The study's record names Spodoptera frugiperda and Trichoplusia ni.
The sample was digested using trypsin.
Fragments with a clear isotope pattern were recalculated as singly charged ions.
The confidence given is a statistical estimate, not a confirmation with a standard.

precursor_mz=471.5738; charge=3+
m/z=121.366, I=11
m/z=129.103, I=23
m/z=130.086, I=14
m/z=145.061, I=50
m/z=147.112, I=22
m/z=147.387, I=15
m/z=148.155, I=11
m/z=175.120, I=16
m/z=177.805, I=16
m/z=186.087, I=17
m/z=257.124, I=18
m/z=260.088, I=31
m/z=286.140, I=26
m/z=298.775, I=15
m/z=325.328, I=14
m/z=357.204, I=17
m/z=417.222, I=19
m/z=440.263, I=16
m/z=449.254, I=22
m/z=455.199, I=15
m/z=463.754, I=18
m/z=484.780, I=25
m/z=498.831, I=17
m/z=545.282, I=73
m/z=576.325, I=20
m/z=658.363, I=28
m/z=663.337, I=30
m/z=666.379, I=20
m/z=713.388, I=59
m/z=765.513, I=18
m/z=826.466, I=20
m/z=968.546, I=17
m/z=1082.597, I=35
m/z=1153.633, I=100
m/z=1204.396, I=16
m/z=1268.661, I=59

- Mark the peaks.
  y1 147.112, y4 576.325, y5 713.388, y5++ 357.204, y6 826.466, y7++ 449.254, y8 968.546, y8++ 484.780, y9 1082.597, y10 1153.633, y11 1268.661, y12++ 663.337, b2 145.061, b3 260.088, y1-H2O 129.103, y1-NH3 130.086, int(AN) 186.087, int(ANA) 257.124

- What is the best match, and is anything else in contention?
  SGDANAALHC(+57.02)LRK
ID confidence: almost certain, 99%
Other possibilities: none in contention

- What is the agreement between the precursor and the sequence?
  The calculated m/z comes out at 471.5736, for an error of +0.4 ppm.

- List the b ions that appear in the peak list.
  b2 and b3.